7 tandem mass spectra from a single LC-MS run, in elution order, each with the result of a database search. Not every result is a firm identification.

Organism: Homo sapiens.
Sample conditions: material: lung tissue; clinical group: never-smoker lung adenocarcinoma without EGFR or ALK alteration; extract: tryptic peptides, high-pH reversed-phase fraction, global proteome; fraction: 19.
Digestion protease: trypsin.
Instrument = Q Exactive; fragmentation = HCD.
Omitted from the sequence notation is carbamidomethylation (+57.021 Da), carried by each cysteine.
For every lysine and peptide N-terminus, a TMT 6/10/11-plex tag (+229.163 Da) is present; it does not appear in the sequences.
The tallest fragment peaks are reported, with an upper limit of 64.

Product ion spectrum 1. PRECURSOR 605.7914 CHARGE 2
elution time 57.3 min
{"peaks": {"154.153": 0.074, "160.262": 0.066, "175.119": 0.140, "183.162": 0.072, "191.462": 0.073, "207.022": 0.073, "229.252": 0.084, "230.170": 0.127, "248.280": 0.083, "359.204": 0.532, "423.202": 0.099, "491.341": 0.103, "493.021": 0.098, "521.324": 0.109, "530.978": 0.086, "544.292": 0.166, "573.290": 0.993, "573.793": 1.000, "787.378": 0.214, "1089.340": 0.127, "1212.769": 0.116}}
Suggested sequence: ENAQDTM[Oxidation]R selected as M+1 [about even]
Measured neutral mass: 1209.568 Da (M+1 peak)
Annotation: 175.119 y1, 230.170 cleaved tag, 359.204 y3-CH4SO, 423.202 y3, 544.292 b3, 573.290 p-CH4SO^2, 573.793 p-CH4SO^2 isotope, 787.378 b5

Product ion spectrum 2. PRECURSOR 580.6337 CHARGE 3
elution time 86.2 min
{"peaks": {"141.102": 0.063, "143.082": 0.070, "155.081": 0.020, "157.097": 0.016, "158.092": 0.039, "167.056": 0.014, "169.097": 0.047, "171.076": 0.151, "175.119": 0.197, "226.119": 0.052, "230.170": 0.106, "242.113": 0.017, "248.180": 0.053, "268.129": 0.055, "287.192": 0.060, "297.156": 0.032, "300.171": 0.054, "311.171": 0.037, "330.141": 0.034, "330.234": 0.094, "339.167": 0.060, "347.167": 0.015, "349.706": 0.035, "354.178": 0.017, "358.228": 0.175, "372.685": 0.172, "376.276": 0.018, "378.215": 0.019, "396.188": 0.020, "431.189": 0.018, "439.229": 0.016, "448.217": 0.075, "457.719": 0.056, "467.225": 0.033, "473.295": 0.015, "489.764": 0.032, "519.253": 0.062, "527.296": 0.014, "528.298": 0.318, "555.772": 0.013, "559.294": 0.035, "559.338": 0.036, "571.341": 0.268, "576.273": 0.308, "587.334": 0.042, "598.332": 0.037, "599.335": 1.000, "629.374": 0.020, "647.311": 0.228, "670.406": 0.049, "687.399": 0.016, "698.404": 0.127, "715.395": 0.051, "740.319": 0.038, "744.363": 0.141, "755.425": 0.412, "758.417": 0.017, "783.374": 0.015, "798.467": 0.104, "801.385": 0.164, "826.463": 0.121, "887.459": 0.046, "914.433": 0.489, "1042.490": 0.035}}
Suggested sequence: GAP[Oxidation]GAVGAP[Oxidation]GPAGATGDR [more likely than not]
Measured neutral mass: 1738.879 Da
Annotation: 141.102 PA-CO internal, 143.082 P[Oxidation]G-CO internal, 155.081 GP internal, 157.097 VG internal, 158.092 y1-NH3, 169.097 PA internal, 171.076 P[Oxidation]G internal, 175.119 y1, 226.119 GPA internal, 230.170 cleaved tag, 242.113 AP[Oxidation]G internal, 268.129 P[Oxidation]GP internal, 287.192 b1, 297.156 PAGA internal, 330.141 y3-NH3, 330.234 a2, 339.167 AP[Oxidation]GP internal, 347.167 y3, 358.228 b2, 372.685 y8^2, 396.188 P[Oxidation]GPAG internal, 431.189 y4-NH3, 448.217 y4, 457.719 y10^2, 467.225 P[Oxidation]GPAGA internal, 519.253 y5, 528.298 b4, 571.341 a5, 576.273 y6, 599.335 b5, 647.311 y7, 670.406 a6, 698.404 b6, 744.363 y8, 755.425 b7, 783.374 y9-H2O, 798.467 a8, 801.385 y9, 826.463 b8, 914.433 y10, 1042.490 y12

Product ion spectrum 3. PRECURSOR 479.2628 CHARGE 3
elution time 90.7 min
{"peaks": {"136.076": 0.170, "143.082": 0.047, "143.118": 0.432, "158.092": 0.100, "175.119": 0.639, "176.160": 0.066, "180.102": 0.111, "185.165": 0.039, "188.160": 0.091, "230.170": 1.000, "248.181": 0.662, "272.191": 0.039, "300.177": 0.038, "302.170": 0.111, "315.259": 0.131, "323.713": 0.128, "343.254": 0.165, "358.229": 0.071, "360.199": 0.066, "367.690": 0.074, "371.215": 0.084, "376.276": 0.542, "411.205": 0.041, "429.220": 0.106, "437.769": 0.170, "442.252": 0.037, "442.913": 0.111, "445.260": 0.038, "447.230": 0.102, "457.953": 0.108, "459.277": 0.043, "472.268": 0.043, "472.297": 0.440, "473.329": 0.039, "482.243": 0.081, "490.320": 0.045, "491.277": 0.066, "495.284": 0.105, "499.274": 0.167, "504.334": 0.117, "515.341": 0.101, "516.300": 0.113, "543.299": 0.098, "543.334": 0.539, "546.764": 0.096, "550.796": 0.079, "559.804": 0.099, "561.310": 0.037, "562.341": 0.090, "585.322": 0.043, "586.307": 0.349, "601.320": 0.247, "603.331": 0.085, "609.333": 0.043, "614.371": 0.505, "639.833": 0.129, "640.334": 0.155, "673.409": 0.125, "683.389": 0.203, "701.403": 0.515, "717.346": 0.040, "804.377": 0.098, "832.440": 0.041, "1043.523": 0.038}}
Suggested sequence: IEAASMSGAGRR selected as M+1 [almost certain]
PTMs: only the fixed ones
Molecular formula: C55[13C]4H104N19[15N]O19S
Bond coverage: 9 of 11
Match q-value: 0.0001
Measured neutral mass: 1434.767 Da (M+1 peak)
Order not fixed by the main ion series: A9-R11
Annotation: 143.082 AA internal, 158.092 y1-NH3, 175.119 y1, 230.170 cleaved tag, 302.170 y6^2, 315.259 a1, 343.254 b1, 367.690 y7^2, 371.215 y3-NH3, 411.205 y8^2, 442.252 y4-NH3, 459.277 y4, 472.297 b2, 482.243 y10^2, 499.274 y5-NH3, 515.341 a3, 516.300 y5, 543.334 b3, 546.764 y11^2, 585.322 y6-H2O, 586.307 y6-NH3, 603.331 y6, 614.371 b4, 673.409 a5, 683.389 b5-H2O, 701.403 b5, 717.346 y7-NH3, 804.377 y8-NH3, 832.440 b6

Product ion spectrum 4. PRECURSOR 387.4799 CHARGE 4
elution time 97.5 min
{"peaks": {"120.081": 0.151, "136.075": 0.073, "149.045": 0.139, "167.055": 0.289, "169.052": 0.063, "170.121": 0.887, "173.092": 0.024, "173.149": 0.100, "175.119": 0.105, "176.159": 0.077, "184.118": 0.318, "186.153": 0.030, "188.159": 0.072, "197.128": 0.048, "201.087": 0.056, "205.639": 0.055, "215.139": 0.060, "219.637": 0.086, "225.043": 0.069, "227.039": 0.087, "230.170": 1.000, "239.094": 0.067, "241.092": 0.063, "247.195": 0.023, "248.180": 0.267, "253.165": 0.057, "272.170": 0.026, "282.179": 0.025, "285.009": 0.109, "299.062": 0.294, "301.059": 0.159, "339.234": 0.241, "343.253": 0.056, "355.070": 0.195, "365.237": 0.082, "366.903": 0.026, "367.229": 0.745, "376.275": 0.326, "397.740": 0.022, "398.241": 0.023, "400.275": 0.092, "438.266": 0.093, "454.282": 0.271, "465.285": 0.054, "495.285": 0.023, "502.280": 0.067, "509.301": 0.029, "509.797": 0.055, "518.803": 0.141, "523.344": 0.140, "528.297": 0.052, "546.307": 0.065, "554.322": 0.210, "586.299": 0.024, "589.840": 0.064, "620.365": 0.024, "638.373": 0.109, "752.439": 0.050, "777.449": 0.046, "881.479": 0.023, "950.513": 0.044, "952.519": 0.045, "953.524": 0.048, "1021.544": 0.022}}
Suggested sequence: HAAELRDFK selected as M+2 [almost certain]
PTMs: only the fixed ones
Molecular formula: C64[13C]8H115N17[15N]2O18
Bond coverage: 8 of 8
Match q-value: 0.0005
Measured neutral mass: 1545.890 Da (M+2 peak)
Order not fixed by the main ion series: none
Annotation: 120.081 imm F, 184.118 b1^2, 219.637 b2^2, 230.170 cleaved tag, 339.234 a1, 367.229 b1, 376.275 y1, 397.740 y4^2, 398.241 y4^2 isotope, 438.266 b2, 454.282 y5^2, 509.301 b3, 509.797 y6-H2O^2, 518.803 y6^2, 523.344 y2, 554.322 y7^2, 589.840 y8^2, 620.365 y3-H2O, 638.373 y3, 777.449 y4-NH3

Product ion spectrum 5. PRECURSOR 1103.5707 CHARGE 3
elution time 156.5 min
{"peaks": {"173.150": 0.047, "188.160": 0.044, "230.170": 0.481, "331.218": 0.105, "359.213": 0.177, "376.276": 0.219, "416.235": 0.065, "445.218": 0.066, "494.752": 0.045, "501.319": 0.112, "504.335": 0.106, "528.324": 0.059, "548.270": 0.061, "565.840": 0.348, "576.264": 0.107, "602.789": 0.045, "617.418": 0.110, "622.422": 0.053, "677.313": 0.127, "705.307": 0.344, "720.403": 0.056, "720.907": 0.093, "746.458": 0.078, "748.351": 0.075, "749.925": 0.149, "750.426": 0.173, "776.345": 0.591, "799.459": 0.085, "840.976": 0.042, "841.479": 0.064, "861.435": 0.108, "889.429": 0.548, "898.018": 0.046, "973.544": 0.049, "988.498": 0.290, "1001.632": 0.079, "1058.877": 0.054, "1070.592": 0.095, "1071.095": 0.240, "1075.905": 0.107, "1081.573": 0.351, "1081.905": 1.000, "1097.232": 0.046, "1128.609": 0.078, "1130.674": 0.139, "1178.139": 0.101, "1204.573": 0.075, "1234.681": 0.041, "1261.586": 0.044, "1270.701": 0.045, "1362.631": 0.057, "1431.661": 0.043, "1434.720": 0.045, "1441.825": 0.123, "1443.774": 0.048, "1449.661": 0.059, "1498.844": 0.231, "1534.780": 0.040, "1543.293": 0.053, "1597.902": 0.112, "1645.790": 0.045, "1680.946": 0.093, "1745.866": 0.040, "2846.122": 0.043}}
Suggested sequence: EGCEAIVDTGTSLM[Oxidation]VGPVDEVRELQK selected as M+2 [almost certain]
PTMs: oxidation on M14
Molecular formula: C134[13C]8H238N34[15N]2O49S2
Bond coverage: 20 of 25
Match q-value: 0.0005
Measured neutral mass: 3307.690 Da (M+2 peak)
Order not fixed by the main ion series: D8-T9, L13-M14, P17-D19, V21-R22
Annotation: 230.170 cleaved tag, 331.218 a1, 359.213 b1, 376.276 y1, 416.235 b2, 501.319 y6^2, 504.335 y2, 548.270 a3, 565.840 y7^2, 576.264 b3, 617.418 y3, 677.313 a4, 705.307 b4, 746.458 y4, 748.351 a5, 749.925 y11^2, 750.426 y11^2 isotope, 776.345 b5, 799.459 y12^2, 861.435 a6, 889.429 b6, 988.498 b7, 1001.632 y6, 1081.573 p-CH4SO^3, 1081.905 p-CH4SO^3 isotope, 1097.232 p-NH3^3, 1130.674 y7, 1204.573 b9, 1261.586 b10, 1362.631 b11, 1431.661 b12-H2O, 1441.825 y10, 1449.661 b12, 1498.844 y11, 1597.902 y12, 1645.790 b14-CH4SO, 1680.946 y13-CH4SO

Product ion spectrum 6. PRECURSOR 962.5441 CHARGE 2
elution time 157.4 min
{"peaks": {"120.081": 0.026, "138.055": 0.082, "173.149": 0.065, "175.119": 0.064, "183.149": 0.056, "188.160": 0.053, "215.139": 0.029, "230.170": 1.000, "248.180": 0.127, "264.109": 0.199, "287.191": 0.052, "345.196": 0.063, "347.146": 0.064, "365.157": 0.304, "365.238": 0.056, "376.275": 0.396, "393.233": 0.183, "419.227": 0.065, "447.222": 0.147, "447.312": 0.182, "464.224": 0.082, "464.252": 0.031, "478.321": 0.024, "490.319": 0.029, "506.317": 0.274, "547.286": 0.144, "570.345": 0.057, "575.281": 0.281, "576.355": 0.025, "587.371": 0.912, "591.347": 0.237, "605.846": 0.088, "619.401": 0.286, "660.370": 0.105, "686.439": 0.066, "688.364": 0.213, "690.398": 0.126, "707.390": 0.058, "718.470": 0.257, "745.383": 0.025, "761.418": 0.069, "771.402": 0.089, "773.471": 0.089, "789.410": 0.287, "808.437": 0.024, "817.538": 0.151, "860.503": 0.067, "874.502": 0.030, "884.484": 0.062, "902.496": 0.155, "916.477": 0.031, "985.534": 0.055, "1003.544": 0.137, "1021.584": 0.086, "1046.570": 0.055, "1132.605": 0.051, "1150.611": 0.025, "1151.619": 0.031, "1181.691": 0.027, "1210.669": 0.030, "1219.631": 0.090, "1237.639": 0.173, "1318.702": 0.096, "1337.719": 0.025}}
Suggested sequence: GCQLTITFSVPNK selected as M+1 [almost certain]
PTMs: only the fixed ones
Molecular formula: C80[13C]8H145N19[15N]2O24S
Bond coverage: 12 of 12
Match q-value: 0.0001
Measured neutral mass: 1923.074 Da (M+1 peak)
Order not fixed by the main ion series: none
Annotation: 120.081 imm F, 215.139 LT internal, 230.170 cleaved tag, 287.191 b1, 376.275 y1, 419.227 a2, 447.222 b2, 490.319 y2, 547.286 a3, 570.345 y3-NH3, 575.281 b3, 587.371 y3, 660.370 a4, 686.439 y4, 688.364 b4, 761.418 a5, 771.402 b5-H2O, 773.471 y5, 789.410 b5, 874.502 a6, 884.484 b6-H2O, 902.496 b6, 985.534 b7-H2O, 1003.544 b7, 1021.584 y7, 1132.605 b8-H2O, 1150.611 b8, 1151.619 b8 isotope, 1219.631 b9-H2O, 1237.639 b9, 1318.702 b10-H2O

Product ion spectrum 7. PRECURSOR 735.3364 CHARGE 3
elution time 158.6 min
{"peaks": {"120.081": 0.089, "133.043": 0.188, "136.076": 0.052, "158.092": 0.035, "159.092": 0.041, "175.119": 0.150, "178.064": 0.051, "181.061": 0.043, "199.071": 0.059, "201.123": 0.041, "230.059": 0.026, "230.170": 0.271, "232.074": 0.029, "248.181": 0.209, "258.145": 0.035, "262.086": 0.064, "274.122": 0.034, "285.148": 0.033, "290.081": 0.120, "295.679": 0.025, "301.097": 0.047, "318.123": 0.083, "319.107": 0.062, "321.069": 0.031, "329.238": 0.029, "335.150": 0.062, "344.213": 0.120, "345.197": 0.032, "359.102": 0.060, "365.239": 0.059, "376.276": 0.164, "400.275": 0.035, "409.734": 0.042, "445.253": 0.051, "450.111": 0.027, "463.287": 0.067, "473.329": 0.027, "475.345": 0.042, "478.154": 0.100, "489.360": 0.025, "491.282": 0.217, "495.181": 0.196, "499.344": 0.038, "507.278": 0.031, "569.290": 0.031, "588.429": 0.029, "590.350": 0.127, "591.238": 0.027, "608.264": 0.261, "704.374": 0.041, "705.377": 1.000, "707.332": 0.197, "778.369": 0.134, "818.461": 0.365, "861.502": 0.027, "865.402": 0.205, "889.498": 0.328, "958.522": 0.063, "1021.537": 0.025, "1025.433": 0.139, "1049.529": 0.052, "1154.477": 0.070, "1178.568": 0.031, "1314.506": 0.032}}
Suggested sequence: NFVDLACECSAVICCR selected as M+1 [almost certain]
PTMs: only the fixed ones
Molecular formula: C87[13C]4H148N25[15N]O29S4
Bond coverage: 15 of 15
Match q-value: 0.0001
Measured neutral mass: 2202.987 Da (M+1 peak)
Order not fixed by the main ion series: none
Annotation: 120.081 imm F, 133.043 imm C(cam), 158.092 y1-NH3, 175.119 y1, 230.170 cleaved tag, 232.074 AC internal, 258.145 SAV internal, 262.086 CE-CO internal, 274.122 IC internal, 290.081 CE internal, 301.097 CSA-H2O internal, 318.123 y2-NH3, 319.107 CSA internal, 321.069 CC internal, 335.150 y2, 344.213 b1, 450.111 CEC internal, 463.287 a2, 478.154 y3-NH3, 491.282 b2, 495.181 y3, 590.350 b3, 591.238 y4-NH3, 608.264 y4, 705.377 b4, 707.332 y5, 778.369 y6, 818.461 b5, 861.502 a6, 865.402 y7, 889.498 b6, 1021.537 a7, 1025.433 y8, 1049.529 b7, 1154.477 y9, 1178.568 b8, 1314.506 y10